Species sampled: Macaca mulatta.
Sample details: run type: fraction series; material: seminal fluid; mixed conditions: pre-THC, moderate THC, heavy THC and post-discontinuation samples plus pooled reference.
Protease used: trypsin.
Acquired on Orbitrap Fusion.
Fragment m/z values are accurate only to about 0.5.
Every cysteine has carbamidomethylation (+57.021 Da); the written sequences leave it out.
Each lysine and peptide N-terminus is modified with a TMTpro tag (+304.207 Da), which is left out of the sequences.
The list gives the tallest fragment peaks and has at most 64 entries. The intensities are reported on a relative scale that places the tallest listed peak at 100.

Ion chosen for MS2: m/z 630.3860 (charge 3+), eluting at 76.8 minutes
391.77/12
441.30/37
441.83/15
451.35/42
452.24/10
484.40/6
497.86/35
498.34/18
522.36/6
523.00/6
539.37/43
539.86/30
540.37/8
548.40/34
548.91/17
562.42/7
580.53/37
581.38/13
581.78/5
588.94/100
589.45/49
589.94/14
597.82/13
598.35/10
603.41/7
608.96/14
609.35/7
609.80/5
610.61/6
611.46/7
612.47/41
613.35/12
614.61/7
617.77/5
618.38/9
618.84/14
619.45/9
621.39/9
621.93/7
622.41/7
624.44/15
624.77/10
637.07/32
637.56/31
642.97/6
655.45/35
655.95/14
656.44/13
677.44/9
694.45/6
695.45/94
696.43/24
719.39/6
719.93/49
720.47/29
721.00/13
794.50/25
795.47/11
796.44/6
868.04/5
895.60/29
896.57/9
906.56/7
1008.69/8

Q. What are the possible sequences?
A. AVHVAVLTVDEK - 99%

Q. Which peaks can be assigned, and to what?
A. 588.94 -> b9-H2O^2+; 695.45 -> y3; 719.93 -> b11^2+; 539.37 -> b8-H2O^2+; 451.35 -> y1; 612.47 -> b3; 580.53 -> y2; 441.30 -> b6^2+; 655.45 -> b10^2+; 497.86 -> b7^2+; 548.40 -> b8^2+; 895.60 -> y5; 794.50 -> y4; 696.43 -> y3 isotope; 624.44 -> parent-H2O^3+; 581.38 -> y2 isotope; 597.82 -> b9^2+; 391.77 -> b5^2+; 613.35 -> b3 isotope; 795.47 -> y4 isotope; 452.24 -> y1 isotope; 677.44 -> y3-H2O; 896.57 -> y5 isotope; 1008.69 -> y6; 562.42 -> y2-H2O